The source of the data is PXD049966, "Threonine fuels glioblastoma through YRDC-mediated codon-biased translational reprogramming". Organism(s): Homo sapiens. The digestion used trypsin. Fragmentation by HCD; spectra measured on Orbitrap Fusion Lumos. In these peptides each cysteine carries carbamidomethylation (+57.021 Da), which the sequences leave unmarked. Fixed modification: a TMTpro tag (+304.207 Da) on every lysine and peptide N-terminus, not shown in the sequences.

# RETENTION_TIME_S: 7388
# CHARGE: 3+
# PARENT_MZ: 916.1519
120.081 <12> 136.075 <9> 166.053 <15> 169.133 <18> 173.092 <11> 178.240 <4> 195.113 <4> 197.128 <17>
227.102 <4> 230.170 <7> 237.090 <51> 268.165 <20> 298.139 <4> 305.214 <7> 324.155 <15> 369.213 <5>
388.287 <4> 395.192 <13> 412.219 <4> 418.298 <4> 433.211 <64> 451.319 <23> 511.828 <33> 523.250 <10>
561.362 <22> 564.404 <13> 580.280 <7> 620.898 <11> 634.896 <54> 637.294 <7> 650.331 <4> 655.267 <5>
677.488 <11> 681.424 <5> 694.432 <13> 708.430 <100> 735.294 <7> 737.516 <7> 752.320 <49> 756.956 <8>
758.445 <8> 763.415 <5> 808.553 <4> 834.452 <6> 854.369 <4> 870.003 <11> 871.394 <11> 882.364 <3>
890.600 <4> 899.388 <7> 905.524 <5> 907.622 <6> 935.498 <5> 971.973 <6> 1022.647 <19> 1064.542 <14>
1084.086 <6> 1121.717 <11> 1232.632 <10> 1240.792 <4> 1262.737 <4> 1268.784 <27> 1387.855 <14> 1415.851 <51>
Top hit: KAVDVFFPPEAQNDFPVAM(ox)
P(correct): 99%
Other candidates: nothing close
Chemical formula: C115[13C]14H194N24[15N]4O35S | Theoretical neutral mass: 2745.4333 Da | Error: +0.2 ppm | Share of listed intensity explained: 73% | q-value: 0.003 | Neutral mass: 2745.434 Da | Residues whose order the peaks leave open: P9-E10, Q12-D14, P16-V17
Assigned peaks:
  166.05 y1+
  237.09 y2+
  433.21 y4+
  580.28 y5+
  737.52 b1+
  808.55 b2+
  907.62 b3+
  1022.65 b4+
  511.83 b4++
  1121.72 b5+
  561.36 b5++
  1268.78 b6+
  634.90 b6++
  1415.85 b7+
  708.43 b7++
  756.96 b8++
  870.00 b10++
  905.52 b11++
  1084.09 b14++
  173.09 y2-CH4SO+
  369.21 y4-CH4SO+
  890.60 b3-NH3+
  1240.79 a6+
  1387.86 a7+
  169.13 internal PV-CO
  195.11 internal PP
  197.13 internal PV
  227.10 internal PE
  268.17 internal PVA
  298.14 internal PEA
  324.16 internal PPE
  395.19 internal PPEA
  523.25 internal PPEAQ
  637.29 internal PPEAQN
  655.27 internal PEAQND
  120.08 immonium F
  305.21 whole tag